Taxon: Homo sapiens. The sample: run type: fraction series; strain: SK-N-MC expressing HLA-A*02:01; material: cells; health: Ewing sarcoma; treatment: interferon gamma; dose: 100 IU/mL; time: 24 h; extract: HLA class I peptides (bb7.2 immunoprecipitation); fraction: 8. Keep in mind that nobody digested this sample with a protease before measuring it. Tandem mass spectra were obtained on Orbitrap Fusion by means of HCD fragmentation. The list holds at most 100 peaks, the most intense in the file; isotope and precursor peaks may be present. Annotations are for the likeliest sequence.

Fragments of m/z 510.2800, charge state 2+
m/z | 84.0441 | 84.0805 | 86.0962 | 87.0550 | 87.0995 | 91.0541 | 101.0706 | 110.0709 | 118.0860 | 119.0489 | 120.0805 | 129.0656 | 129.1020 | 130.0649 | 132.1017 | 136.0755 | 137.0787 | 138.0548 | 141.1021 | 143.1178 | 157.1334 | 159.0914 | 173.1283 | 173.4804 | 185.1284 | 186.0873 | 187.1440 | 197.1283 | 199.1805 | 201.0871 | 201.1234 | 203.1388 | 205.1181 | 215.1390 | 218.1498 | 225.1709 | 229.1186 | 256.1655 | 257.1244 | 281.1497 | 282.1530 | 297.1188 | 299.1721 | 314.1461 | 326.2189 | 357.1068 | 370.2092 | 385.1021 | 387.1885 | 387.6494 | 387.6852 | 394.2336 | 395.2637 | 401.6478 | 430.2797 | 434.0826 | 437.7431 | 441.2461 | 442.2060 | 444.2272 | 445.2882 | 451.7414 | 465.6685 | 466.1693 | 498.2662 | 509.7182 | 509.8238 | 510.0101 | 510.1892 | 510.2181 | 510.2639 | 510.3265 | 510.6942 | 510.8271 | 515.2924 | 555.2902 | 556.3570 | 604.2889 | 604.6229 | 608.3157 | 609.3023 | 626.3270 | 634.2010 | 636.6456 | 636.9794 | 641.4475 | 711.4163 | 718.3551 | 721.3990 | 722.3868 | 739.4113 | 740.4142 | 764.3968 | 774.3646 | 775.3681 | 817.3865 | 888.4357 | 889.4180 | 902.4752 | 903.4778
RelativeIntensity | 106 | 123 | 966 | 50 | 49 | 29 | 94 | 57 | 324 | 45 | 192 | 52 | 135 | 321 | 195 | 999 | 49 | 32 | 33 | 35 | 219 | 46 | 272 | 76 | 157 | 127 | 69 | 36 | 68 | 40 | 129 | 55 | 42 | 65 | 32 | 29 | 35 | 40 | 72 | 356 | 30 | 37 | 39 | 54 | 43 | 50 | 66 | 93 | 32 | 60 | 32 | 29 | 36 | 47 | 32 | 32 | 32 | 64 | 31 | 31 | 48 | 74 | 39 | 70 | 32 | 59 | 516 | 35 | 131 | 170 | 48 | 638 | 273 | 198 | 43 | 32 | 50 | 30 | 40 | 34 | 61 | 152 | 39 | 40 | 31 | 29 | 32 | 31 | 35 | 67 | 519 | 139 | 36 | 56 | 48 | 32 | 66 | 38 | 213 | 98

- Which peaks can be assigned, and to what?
  y1 +V = 118.0860, y2 +Y = 281.1497, y3 +I = 394.2336, y7 = 764.3968, b2 +AL = 185.1284, b3 +A = 256.1655, b5 +GQ = 441.2461, b6 +G = 498.2662, b7 +Q = 626.3270, b8 +I = 739.4113, b9 +Y = 902.4752, b7-H2O = 608.3157, b7-NH3 = 609.3023, b8-H2O = 721.3990, b8-NH3 = 722.3868, a2 = 157.1334, a8 = 711.4163, int AG = 129.0656, int GQ = 186.0873, int AGQ = 257.1244, int GQI = 299.1721, int QGQ = 314.1461, int LAGQ = 370.2092, imm. Q-NH3 = 84.0441, imm. L/I = 86.0962, imm. Q = 101.0706, imm. Y = 136.0755, imm. L/I iso1 = 87.0995, imm. Y iso1 = 137.0787, y2 iso1 = 282.1530, b8 iso1 = 740.4142, b9 iso1 = 903.4778

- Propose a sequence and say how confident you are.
  ALAGQGQIYV (99%)

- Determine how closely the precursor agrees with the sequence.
  We calculate m/z 510.2796, so the error is +0.7 ppm.

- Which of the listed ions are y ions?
  y1, y2, y3 and y7.